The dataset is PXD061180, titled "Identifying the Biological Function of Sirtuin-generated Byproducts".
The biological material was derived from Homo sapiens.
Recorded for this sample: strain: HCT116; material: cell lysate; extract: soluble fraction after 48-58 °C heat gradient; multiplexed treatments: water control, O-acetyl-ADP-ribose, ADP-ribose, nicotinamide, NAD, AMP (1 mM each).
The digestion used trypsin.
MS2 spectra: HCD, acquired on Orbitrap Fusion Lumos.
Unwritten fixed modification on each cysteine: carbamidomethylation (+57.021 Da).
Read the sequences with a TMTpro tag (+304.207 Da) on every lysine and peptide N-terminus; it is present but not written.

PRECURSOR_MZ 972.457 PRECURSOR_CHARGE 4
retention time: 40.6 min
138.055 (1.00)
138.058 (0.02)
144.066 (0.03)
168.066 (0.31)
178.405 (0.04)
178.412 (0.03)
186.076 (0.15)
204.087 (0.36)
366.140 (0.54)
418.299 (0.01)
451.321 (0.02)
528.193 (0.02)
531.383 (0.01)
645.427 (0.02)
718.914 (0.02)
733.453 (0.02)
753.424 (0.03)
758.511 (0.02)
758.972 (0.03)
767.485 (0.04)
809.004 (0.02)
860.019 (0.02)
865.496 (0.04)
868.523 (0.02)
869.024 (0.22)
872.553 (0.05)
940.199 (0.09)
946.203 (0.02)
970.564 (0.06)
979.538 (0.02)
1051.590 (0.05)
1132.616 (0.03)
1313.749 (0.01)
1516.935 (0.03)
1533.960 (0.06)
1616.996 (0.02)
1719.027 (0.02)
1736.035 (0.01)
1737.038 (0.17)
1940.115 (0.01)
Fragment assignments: 451.32 = y_1 +K, 418.30 = b_1 +L, 531.38 = b_2 +L, 645.43 = b_3 +N, 758.51 = b_4 +I, 872.55 = b_5 +N, 138.06 = oxonium HexNAc fragment, 144.07 = oxonium HexNAc fragment, 168.07 = oxonium HexNAc-2H2O, 186.08 = oxonium HexNAc-H2O, 204.09 = oxonium HexNAc, 366.14 = oxonium HexHexNAc, 528.19 = oxonium Hex2HexNAc, 767.49 = Y0++, 869.02 = Y1++, 970.56 = Y2++, 1051.59 = Y3++, 1132.62 = Y4++, 1533.96 = Y0, 1737.04 = Y1, 1940.12 = Y2
Assignment: LLNINPN(+2352.85)K
Confidence in the match: 90%
Not ruled out: none in contention
Modified residues: an N-glycan of composition HexNAc6Hex7 on N7 | Elemental formula: C147[13C]14H270N20[15N]4O83 | Cleavages seen: 6 of 7 | Protein match: Lysosome-associated membrane glycoprotein 1 (LAMP1, P11279) | Protein positions: 255-262 | Protein's organism: Homo sapiens | Observed mass: 3885.799 Da